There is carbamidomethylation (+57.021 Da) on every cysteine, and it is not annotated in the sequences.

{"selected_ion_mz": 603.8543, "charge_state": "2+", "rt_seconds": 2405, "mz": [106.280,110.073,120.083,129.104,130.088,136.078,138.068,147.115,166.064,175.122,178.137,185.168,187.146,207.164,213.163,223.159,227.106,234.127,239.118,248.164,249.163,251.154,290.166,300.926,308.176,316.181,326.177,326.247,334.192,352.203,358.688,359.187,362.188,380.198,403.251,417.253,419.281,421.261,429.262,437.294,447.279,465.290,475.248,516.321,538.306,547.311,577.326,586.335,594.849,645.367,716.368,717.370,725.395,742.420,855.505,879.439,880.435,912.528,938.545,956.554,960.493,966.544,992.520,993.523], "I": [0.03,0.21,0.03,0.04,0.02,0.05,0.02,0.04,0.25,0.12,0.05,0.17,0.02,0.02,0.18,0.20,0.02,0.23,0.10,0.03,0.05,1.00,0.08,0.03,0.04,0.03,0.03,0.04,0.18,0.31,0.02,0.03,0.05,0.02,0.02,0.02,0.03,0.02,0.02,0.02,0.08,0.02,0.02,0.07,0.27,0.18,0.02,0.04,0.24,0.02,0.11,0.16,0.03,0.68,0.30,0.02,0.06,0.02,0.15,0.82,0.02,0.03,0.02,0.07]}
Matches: {"LHTLPEVIER": "firm"}
Formula: C54H91N15O16
Precursor error: +14.3 ppm
Intensity explained: 69%
Bond coverage: 8 of 9
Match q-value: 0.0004
Protein match: GTPase Der (der, A0A2R8A0H8)
Order taken from the database: I8-E9
Matched peaks:
H immonium: 110.07
y1: 175.12
a2: 223.16
internal PE: 227.11
internal HT: 239.12
b2: 251.15
internal PEV: 326.18
b3-H2O: 334.19
b3: 352.20
y3: 417.25
a4: 437.29
b4-H2O: 447.28
b4: 465.29
y4: 516.32
y9-H2O++: 538.31
y9++: 547.31
p-H2O++: 594.85
y5: 645.37
y6-NH3: 725.40
y6: 742.42
y7: 855.51
y8-H2O: 938.55
y8: 956.55
Another precursor seems to contribute: LVLYPNEQTK [z=2] - y1 147.12, b2 213.16, y2 248.16, b3 326.25, y6 716.37, y7 879.44, y8 992.52

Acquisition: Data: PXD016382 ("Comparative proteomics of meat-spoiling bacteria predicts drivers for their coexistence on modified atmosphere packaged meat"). Sample conditions: material: bacterial cells; medium: meat simulation medium; time: exponential growth phase. The protein sample was treated with trypsin for digestion. Instrument and fragmentation method: Q Exactive HF-X, HCD.